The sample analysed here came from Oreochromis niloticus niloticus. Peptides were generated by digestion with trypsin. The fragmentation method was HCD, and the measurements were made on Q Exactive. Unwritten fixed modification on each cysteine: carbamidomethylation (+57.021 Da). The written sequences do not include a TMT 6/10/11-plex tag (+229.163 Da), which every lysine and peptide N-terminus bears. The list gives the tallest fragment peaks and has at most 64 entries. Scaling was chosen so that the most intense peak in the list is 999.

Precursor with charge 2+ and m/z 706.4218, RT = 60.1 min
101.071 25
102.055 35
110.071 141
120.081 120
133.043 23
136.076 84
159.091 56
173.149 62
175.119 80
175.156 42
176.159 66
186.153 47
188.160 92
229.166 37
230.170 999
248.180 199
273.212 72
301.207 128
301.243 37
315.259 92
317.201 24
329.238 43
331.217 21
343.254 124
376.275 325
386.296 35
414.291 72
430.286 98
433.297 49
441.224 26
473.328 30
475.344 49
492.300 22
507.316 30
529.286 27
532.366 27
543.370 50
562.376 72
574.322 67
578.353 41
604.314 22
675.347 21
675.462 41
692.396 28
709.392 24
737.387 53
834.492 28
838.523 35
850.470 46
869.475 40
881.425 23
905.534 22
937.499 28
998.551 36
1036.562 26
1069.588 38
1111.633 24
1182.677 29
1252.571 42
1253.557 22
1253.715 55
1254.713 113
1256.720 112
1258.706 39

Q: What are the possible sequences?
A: ALCYLSVK, 99%

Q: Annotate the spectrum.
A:
intact tag 230.170
y1 376.275
b1 301.207
imm. Y 136.076
b2 414.291
y3 562.376
a1 273.212
b3 574.322
b4 737.387
y2 475.344
b5 850.470
y4 675.462
y6 998.551
y5 838.523
a2 386.296
b6 937.499
b7 1036.562
y7 1111.633
a4 709.392
imm. C(cam) 133.043

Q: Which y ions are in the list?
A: y1, y2, y3, y4, y5, y6 and y7.

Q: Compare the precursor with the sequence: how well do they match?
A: Using the theoretical m/z of 706.4228, one obtains an error of -1.4 ppm.